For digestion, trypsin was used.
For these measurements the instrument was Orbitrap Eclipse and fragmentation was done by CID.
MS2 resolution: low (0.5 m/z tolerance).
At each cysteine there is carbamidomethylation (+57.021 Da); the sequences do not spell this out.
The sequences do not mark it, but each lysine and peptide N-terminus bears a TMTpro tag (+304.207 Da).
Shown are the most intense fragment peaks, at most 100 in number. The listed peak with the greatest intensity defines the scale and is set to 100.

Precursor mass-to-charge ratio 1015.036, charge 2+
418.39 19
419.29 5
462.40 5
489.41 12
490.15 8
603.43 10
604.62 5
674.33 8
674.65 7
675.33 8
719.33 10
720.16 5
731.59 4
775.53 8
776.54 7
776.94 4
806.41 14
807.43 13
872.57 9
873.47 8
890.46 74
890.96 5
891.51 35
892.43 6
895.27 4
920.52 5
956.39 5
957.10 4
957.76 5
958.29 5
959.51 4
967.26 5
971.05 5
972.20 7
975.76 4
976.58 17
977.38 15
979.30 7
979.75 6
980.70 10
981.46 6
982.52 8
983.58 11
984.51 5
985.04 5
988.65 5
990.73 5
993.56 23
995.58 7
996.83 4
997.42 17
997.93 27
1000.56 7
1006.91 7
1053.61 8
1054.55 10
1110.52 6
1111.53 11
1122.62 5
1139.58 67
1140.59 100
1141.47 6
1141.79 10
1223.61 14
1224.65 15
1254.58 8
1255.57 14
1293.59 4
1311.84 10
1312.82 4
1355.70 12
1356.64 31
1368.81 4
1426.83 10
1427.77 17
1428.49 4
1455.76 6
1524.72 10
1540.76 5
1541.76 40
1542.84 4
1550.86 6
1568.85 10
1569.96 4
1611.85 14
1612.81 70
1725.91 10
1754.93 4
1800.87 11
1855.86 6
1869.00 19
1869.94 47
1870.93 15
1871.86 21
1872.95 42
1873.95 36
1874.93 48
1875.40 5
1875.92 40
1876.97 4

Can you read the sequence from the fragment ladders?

The uncharged mass of the precursor at m/z 1015.036 (2+) is 2028.057 Da.

y series, C-terminal end first, starting from the mass of water plus a proton (19.018):
y ion 719.33: +700.31 = an unassigned stretch
y ion 806.41: +87.08 = S
y ion 976.58: +170.17 = perhaps A + V, or G + L/I (order unknown)
y ion 1139.58: +163.00 = Y
y ion 1254.58: +115.00 = D
y ion 1355.70: +101.12 = T
y ion 1426.83: +71.13 = A
y ion 1540.76: +113.93 = N
y ion 1611.85: +71.09 = A
What remains between the final y ion and the whole peptide (MH+)? 417.21 = L/I with the terminal +304.21

The b ions, taken from the N-terminus, build up from a proton (1.007):
b1 418.39: +417.38 = L/I with the terminal +304.21
b2 489.41: +71.02 = A
b3 603.43: +114.02 = N
b4 674.33: +70.90 = A
b5 775.53: +101.20 = T
b6 890.46: +114.93 = D
b7 1053.61: +163.15 = Y
b8 1110.52: +56.91 = G
b9 1223.61: +113.09 = L/I

Partial sequence: LANATDYGLS<700.31>. L = Leu or Ile.

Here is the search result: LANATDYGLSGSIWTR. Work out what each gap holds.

GSIWTR accounts for the 700.31 gap (calc. 700.366).
Whole peptide: calculated 2028.060 Da, measured 2028.057.

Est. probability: 99%
Fragment assignments: y6 = 719.33; y7 = 806.41; y9 = 976.58; y10 = 1139.58; y11 = 1254.58; y12 = 1355.70; y13 = 1426.83; y14 = 1540.76; y15 = 1611.85; b1 = 418.39; b2 = 489.41; b3 = 603.43; b4 = 674.33; b5 = 775.53; b6 = 890.46; b7 = 1053.61; b8 = 1110.52; b9 = 1223.61; y10-NH3 = 1122.62; b6-H2O = 872.57; b10-NH3 = 1293.59; b13-NH3 = 1550.86; a14 = 1725.91; b1 iso1 = 419.29; b3 iso1 = 604.62; y6 iso1 = 720.16